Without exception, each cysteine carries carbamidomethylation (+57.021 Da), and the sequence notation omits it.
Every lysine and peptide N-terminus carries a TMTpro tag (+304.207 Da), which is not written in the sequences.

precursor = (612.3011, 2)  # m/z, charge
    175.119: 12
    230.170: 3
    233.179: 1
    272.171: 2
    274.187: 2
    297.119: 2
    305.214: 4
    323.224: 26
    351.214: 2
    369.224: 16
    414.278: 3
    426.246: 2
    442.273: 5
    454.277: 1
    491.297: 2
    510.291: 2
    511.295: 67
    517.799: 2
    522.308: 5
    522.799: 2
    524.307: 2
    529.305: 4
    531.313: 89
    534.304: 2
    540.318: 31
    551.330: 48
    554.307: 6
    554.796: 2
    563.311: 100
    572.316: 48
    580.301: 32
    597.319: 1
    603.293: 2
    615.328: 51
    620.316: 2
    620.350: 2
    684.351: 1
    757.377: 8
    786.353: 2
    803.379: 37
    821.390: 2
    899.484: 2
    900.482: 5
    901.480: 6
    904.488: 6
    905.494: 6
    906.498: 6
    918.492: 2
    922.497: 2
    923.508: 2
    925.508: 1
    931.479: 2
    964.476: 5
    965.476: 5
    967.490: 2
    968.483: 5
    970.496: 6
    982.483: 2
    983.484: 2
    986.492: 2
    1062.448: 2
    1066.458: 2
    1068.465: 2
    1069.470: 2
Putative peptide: HS(+79.97)PPM(+15.99)VR
Match confidence: 0.98
PTMs: phosphorylation on S2 and oxidation on M5
Molecular formula: C43[13C]7H84N13[15N]2O16PS
Theoretical neutral mass: 1222.5854 Da
Bond coverage: 5 of 6
Protein: Phosphoribosyl pyrophosphate synthase-associated protein 2 (PRPSAP2, O60256)
Protein positions: 226-232
Precursor neutral mass: 1222.588 Da
Marked peaks: y1 = 175.119, y2 = 274.187, tag ion = 305.214, a1 = 414.278, b1 = 442.273, y4-CH4SO = 454.277, b2-H3PO4 = 511.295, y5-CH4SO = 551.330, p-H3PO4²⁺ = 563.311, p-CH4SO²⁺ = 580.301, p-H2O²⁺ = 603.293, y5 = 615.328, y6-H3PO4 = 684.351, b4 = 803.379

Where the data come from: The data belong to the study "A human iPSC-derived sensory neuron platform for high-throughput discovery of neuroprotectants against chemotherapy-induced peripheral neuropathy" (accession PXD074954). The specimen is from Homo sapiens. The peptides come from proteins digested with trypsin. The spectra come from Orbitrap Ascend, and fragmentation was by HCD.